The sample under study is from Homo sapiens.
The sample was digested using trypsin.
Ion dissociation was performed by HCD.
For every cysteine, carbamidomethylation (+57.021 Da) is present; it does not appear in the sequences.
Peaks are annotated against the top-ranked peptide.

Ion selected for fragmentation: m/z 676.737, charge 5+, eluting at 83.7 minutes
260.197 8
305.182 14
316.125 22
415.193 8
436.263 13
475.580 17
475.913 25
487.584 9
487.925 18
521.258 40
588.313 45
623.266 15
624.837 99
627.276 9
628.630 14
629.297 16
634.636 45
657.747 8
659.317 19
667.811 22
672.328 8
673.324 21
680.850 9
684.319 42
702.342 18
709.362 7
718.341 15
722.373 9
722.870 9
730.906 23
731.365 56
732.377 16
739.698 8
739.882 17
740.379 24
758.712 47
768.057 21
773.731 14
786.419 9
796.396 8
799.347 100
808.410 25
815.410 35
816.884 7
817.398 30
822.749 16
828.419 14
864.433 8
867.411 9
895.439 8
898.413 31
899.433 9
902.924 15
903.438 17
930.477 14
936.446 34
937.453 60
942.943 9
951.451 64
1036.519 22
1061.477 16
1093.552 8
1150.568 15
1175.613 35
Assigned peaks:
  305.182 y3
  521.258 y5
  684.319 y6
  799.347 y7
  898.413 y8
  1061.477 y9
  816.884 y13²⁺
  867.411 y14²⁺
  902.924 y15²⁺
  951.451 y16²⁺
  634.636 y16³⁺
  739.882 b14²⁺
  773.731 b21³⁺
  942.943 y16-NH3²⁺
  680.850 b13-NH3²⁺
  731.365 b14-NH3²⁺
  815.410 b16-NH3²⁺
  673.324 precursor-NH3⁵⁺
  740.379 b14²⁺ iso1
Suggested sequence: QGLLDKHGKPTDSTPATWKQEYVDYSESAK
Assignment confidence: 0.90
Lower-ranked matches: none
PTMs: none | Elemental formula: C149H227N39O51 | Intensity explained: 39% | Cleavages seen: 10 of 29 | From protein: H/ACA ribonucleoprotein complex subunit DKC1 (DKC1, O60832) | Species: Homo sapiens